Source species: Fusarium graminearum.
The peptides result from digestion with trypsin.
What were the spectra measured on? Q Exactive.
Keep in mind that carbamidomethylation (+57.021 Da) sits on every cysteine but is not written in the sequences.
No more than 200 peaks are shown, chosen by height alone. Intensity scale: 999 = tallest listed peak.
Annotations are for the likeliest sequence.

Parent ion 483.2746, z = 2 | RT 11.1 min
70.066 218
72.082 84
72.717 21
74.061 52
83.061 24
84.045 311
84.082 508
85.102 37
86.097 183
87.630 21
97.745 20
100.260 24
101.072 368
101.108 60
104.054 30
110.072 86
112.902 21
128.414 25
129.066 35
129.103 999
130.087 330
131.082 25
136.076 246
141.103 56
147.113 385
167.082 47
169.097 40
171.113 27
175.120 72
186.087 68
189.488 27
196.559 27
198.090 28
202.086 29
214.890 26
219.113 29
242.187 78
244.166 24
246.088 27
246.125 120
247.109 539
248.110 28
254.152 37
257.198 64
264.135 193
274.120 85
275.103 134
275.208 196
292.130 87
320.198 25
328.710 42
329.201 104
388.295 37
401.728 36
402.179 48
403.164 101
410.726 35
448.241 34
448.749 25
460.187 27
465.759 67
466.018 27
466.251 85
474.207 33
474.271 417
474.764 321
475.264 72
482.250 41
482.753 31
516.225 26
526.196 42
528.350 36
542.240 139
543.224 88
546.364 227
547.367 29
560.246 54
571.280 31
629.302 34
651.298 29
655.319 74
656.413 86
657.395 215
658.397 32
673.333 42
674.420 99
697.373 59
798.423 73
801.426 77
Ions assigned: y1+ 147.113, y2+ 275.208, y3+ 388.295, y5+ 546.364, y6+ 674.420, b2+ 292.130, y1-H2O+ 129.103, y1-NH3+ 130.087, y2-H2O+ 257.198, y5-H2O+ 528.350, y6-H2O+ 656.413, y6-NH3+ 657.395, y6-H2O++ 328.710, y6-NH3++ 329.201, y7-NH3++ 410.726, b2-H2O+ 274.120, b2-NH3+ 275.103, b3-H2O+ 402.179, b3-NH3+ 403.164, b4-NH3+ 460.187, b5-H2O+ 560.246, b6-H2O+ 673.333, b7-H2O+ 801.426, a1+ 101.072, a2+ 264.135, p-H2O++ 474.271, p-NH3++ 474.764, internal QG 186.087, internal LK 242.187, imm. T 74.061, imm. Q-NH3 84.045, imm. K-NH3 84.082, imm. L/I 86.097, imm. K 101.108, imm. Y 136.076, p-NH3++ isotope 475.264, y5+ isotope 547.367, y6-NH3+ isotope 658.397
Best match: QYQGTLKK (0.99)
PTMs: none; Error: +0.5 ppm; Bond coverage: 5 of 7; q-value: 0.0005; Measured neutral mass: 964.535 Da